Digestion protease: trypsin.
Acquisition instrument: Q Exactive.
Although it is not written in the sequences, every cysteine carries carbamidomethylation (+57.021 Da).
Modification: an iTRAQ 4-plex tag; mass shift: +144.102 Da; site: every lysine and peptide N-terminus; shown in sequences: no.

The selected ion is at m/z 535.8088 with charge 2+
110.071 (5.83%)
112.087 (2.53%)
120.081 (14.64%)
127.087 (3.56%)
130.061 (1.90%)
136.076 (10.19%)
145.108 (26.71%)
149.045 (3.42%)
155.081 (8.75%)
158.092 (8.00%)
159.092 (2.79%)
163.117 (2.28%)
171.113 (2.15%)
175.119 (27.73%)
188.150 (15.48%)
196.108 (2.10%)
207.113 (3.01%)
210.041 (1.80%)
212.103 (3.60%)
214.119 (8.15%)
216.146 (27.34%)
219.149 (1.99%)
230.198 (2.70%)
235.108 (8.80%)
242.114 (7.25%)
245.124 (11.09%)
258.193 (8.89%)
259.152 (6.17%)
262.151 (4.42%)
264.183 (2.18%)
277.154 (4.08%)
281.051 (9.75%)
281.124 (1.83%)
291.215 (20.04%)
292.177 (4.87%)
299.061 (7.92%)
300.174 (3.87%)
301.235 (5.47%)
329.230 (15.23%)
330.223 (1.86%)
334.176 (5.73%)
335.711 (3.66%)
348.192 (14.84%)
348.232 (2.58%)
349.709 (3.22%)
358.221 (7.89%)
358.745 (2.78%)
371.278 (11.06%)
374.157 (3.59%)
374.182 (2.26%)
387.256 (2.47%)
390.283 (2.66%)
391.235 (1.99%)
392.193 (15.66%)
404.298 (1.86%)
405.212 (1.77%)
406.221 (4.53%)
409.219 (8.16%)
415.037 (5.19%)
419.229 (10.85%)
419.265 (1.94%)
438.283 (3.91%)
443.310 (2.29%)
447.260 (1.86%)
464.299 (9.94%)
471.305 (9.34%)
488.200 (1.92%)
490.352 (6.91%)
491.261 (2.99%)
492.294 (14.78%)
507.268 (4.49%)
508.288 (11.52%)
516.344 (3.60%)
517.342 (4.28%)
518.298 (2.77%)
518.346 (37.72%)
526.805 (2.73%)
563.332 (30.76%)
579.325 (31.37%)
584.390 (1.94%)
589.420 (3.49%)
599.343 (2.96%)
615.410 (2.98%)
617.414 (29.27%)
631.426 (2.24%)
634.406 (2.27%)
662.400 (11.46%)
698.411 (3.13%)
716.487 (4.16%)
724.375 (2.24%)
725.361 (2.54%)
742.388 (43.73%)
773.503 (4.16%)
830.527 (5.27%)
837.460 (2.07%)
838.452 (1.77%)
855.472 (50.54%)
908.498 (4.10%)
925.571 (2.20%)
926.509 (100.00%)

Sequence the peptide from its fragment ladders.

Precursor neutral mass is 1069.603 Da (m/z 535.8088, charge state 2+).

For the y series, read from the C-terminus and start from water plus a proton (19.018):
y1 175.119: +156.101 = R
y2 262.151: +87.032 = S
y3 409.219: +147.068 = F
y4 508.288: +99.069 = V
y5 579.325: +71.037 = A
y6 742.388: +163.063 = Y
y7 855.472: +113.084 = L/I
Subtracting the last y ion from MH+: 215.14 = A with the terminal +144.10

b ladder, read from the N-terminal end, beginning with a proton (1.007):
b1 216.146: +215.139 = A with the terminal +144.10
b2 329.230: +113.084 = L/I
b3 492.294: +163.064 = Y
b4 563.332: +71.038 = A
b5 662.400: +99.068 = V
From the last b ion to the whole peptide (MH+ - H2O): 390.20 = an unresolved gap

The peptide ALYAVFSR is the match, with a theoretical mass of 1069.604 Da. Telling L from I takes more than these masses.

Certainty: near certain, 99%
Matched peaks: 112.087 immonium R-NH3, 120.081 immonium F, 136.076 immonium Y, 145.108 whole tag, 158.092 y1-NH3, 171.113 internal AV, 175.119 y1, 188.150 a1, 207.113 internal YA-CO, 216.146 b1, 235.108 internal YA, 245.124 y2-NH3, 262.151 y2, 277.154 internal LY, 301.235 a2, 329.230 b2, 334.176 internal YAV, 348.192 internal LYA, 392.193 y3-NH3, 405.212 internal AVFS, 409.219 y3, 447.260 internal LYAV, 464.299 a3, 491.261 y4-NH3, 492.294 b3, 508.288 y4, 526.805 prec-H2O++, 563.332 b4, 579.325 y5, 634.406 a5, 662.400 b5, 724.375 y6-H2O, 725.361 y6-NH3, 742.388 y6, 837.460 y7-H2O, 838.452 y7-NH3, 855.472 y7